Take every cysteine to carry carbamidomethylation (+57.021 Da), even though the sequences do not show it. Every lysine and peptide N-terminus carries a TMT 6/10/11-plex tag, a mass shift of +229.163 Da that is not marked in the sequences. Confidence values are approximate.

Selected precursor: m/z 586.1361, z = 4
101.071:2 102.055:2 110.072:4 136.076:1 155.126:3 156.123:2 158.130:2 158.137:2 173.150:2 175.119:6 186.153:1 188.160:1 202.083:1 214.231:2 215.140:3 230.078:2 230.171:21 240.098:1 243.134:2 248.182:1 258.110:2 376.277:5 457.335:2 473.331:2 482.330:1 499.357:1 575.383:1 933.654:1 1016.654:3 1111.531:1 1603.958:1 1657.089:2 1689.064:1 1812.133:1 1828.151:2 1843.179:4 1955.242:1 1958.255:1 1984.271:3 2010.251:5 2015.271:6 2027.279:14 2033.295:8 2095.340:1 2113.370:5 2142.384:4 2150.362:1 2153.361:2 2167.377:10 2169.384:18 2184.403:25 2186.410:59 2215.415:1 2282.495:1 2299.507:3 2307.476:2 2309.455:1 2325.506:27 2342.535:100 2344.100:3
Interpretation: LRPVNQNKTVKK [fairly high]
Molecular formula: C94[13C]16H193N25[15N]4O25; Precursor mass error: +0.5 ppm; Matched intensity: 9%; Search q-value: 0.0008; Protein: RNA-binding protein FXR1 (FXR1, P51114); Protein positions: 112-123; Precursor neutral mass: 2340.515 Da; Stretches of unproven order: L1-R2, P3-K8, T9-K11
Identified fragments:
| m/z | ion |
|---|---|
| 101.071 | imm. Q |
| 230.171 | intact tag |
| 376.277 | y1+ |
| 482.330 | b2-NH3+ |
| 499.357 | b2+ |
| 933.654 | y4+ |
| 1843.179 | y10+ |

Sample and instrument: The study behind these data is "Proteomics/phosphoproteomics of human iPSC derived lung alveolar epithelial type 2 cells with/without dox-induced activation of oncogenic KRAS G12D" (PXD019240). The sample was prepared from Homo sapiens. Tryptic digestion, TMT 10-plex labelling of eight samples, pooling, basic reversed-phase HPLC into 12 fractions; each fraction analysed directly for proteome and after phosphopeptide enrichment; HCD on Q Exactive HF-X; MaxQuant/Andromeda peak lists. Experimental condition: strain: iPSC line with NKX2-1 GFP and SFTPC tdTomato reporters; material: iPSC-derived alveolar epithelial type 2 cells; genotype: doxycycline-inducible KRAS G12D in AAVS1; extract: whole proteome; tmt mix: doxycycline vs vehicle. enzyme=trypsin. Instrument | Q Exactive HF-X. Charge deconvolution was applied to those fragments whose charge was readable.